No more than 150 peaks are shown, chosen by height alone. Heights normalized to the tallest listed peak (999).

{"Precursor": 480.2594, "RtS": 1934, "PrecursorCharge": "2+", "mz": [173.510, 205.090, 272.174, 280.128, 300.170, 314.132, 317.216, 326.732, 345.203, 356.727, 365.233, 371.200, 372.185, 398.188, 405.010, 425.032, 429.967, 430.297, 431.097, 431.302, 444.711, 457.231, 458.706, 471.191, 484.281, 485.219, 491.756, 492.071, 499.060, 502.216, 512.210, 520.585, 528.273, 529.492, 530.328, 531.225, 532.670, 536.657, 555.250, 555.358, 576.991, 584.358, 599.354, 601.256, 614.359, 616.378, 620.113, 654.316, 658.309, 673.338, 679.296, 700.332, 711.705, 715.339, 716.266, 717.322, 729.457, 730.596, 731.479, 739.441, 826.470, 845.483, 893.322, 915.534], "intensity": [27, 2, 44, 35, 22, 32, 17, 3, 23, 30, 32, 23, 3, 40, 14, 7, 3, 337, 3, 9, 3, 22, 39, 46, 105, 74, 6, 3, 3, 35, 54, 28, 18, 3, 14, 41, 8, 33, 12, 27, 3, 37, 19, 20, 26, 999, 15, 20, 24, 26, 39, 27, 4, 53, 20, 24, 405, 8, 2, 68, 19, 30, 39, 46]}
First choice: DDLWIAVK
Probability correct: 0.95
Chemical formula: C45H70N10O13
Monoisotopic mass: 958.5124 Da
Error: -8.5 ppm
Cleavages seen: 4 of 7
Neutral mass: 958.504 Da
Order not fixed by the main ion series: A6-K8
Explained peaks:
317.216  y3
430.297  y4
616.378  y5
729.457  y6
365.233  y6^2
599.354  y5-17
826.470  y7-18
512.210  b4-18
272.174  int. LW-28
300.170  int. LW
528.273  int. DLWI
431.302  y4 13C

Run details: Organism: Periconia digitata. Sample details: strain: Y3 (CNCM I-4278); material: mycelium. Enzyme: trypsin. MS instrument: timsTOF Pro.